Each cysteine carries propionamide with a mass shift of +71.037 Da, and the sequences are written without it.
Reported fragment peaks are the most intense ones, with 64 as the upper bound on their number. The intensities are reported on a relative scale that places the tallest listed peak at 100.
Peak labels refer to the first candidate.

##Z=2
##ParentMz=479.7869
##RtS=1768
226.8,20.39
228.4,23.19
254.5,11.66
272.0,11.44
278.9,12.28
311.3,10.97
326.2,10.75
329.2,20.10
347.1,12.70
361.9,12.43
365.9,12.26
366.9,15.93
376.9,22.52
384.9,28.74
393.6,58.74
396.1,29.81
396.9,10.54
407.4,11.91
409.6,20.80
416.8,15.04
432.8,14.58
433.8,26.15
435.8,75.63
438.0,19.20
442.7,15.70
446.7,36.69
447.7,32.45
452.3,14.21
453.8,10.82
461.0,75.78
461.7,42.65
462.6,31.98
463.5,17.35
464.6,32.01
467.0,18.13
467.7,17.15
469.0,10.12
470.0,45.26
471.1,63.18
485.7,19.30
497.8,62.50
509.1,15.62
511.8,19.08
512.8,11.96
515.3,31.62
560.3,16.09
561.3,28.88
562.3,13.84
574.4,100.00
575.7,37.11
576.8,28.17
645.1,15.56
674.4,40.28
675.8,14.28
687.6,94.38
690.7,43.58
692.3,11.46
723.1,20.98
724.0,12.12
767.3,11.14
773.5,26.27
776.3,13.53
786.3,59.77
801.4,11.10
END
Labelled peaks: 272.0 -> b3, 329.2 -> y3-H2O, 347.1 -> y3, 461.0 -> y4, 471.1 -> precursor-H2O++, 574.4 -> y5, 687.6 -> y6, 767.3 -> b8-NH3, 786.3 -> y7
Assignment: TAVIINTAR (0.98)
PTMs: none
Elemental formula: C41H75N13O13
Matched intensity: 26%
Cleavages seen: 5 of 8
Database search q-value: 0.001
Organism: Desulfovibrio falkowii
Order not shown by the fragments: T1-A2, T7-R9

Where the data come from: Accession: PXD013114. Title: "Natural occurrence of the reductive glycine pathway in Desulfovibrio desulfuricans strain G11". Biological source: Desulfovibrio falkowii. Tests whether Desulfovibrio desulfuricans strain G11 fixes CO2 through the reductive glycine pathway. Label-free proteomes of cells grown autotrophically (H2/CO2/sulphate) were compared with cells grown heterotrophically with added acetate (acetate/H2/CO2/sulphate), in biological replicates; only two heterotrophic runs are in this set. Sample details: strain: G11 (DSM 7057); material: cells; medium: heterotrophic (acetate/H2/CO2/sulphate); time: late exponential phase. Proteins were proteolysed with trypsin. How were the spectra acquired? On LTQ Orbitrap, using CID. Fragment tolerance: 0.5 m/z.